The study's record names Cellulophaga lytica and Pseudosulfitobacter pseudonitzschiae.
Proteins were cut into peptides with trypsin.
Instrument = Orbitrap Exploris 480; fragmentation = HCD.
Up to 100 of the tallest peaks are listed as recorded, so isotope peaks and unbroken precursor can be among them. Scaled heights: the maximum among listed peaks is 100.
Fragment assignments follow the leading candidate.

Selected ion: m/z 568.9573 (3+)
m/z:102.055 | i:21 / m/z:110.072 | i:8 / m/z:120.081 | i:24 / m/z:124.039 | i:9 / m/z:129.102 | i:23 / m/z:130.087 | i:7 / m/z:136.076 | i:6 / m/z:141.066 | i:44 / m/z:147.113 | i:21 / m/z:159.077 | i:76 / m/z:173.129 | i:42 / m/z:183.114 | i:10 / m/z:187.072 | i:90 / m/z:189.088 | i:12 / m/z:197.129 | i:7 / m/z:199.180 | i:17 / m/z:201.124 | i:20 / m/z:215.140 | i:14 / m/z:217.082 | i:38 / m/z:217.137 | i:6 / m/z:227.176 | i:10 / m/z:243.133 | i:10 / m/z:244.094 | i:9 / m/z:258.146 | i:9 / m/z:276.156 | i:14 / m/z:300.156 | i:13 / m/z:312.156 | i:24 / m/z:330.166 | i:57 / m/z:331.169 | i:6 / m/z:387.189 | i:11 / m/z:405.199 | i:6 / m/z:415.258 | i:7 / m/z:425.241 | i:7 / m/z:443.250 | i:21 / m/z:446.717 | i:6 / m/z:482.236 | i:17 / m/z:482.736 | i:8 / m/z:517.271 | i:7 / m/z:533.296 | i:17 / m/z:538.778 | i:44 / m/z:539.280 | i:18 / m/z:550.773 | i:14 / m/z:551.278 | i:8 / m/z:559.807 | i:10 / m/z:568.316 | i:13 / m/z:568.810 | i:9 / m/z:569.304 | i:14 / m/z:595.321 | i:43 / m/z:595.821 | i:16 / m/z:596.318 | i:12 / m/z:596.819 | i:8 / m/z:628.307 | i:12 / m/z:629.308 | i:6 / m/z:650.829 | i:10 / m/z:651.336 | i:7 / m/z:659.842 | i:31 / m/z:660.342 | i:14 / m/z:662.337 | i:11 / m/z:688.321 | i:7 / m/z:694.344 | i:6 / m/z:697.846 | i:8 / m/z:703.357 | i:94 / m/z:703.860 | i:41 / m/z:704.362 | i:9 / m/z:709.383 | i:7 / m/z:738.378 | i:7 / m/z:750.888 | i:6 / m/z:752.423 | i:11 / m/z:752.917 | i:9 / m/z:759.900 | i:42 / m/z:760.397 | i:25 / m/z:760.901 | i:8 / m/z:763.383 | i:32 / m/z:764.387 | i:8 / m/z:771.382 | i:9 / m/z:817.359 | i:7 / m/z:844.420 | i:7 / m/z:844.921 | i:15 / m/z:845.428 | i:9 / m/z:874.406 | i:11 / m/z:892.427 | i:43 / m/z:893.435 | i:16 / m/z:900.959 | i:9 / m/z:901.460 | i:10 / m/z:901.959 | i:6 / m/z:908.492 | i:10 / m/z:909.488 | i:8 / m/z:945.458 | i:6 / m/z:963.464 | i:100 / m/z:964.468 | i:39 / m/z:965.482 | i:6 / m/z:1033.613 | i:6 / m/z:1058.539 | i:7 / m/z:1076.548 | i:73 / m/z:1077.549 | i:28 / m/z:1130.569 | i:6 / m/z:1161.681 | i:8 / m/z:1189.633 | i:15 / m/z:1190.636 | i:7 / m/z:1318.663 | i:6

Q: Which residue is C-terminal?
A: Lysine (K)

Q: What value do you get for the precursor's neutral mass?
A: First m/z − 1.00728, then × 3: 1703.850 Da.

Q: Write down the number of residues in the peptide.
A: The peptide has 15 residues.

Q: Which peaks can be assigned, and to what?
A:
147.113,y1
276.156,y2
405.199,y3
533.296,y4
662.337,y5
763.383,y6
892.427,y7
446.717,y7(2+)
963.464,y8
482.236,y8(2+)
1076.548,y9
538.778,y9(2+)
1189.633,y10
595.321,y10(2+)
659.842,y11(2+)
703.357,y12(2+)
759.900,y13(2+)
187.072,b2
300.156,b3
387.189,b4
129.102,y1-H2O
130.087,y1-NH3
258.146,y2-H2O
945.458,y8-H2O
1058.539,y9-H2O
750.888,y13-H2O(2+)
159.077,a2
173.129,int(LS-CO)
183.114,int(LS-H2O)
189.088,int(SE-CO)
199.180,int(IL-CO)
201.124,int(LS)
215.140,int(EL-CO)
217.082,int(SE)
227.176,int(IL)
243.133,int(EL)
312.156,int(ELS-H2O)
330.166,int(ELS)
443.250,int(LSEI)
102.055,imm. E
331.169,int(ELS) 13C
482.736,y8(2+) 13C
539.280,y9(2+) 13C
595.821,y10(2+) 13C
596.318,y10(2+) 13C2
596.819,y10(2+) 13C3
660.342,y11(2+) 13C
703.860,y12(2+) 13C
704.362,y12(2+) 13C2
760.397,y13(2+) 13C
760.901,y13(2+) 13C2
764.387,y6 13C
893.435,y7 13C
964.468,y8 13C
1077.549,y9 13C
1190.636,y10 13C

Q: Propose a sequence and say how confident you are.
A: GELSEILAETEKEEK - 99%

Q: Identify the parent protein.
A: C4-type zinc ribbon domain-containing protein (Celly_0593, F0RAN5, Cellulophaga lytica), residues 152 to 166.

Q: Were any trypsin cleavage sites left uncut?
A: 1 altogether: after K12.

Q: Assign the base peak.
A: m/z 963.464 is due to y8, that is, the last 8 residues (AETEKEEK), charge 1+.

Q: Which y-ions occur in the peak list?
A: y1, y2, y3, y4, y5, y6, y7, y8, y9, y10, y11, y12 and y13.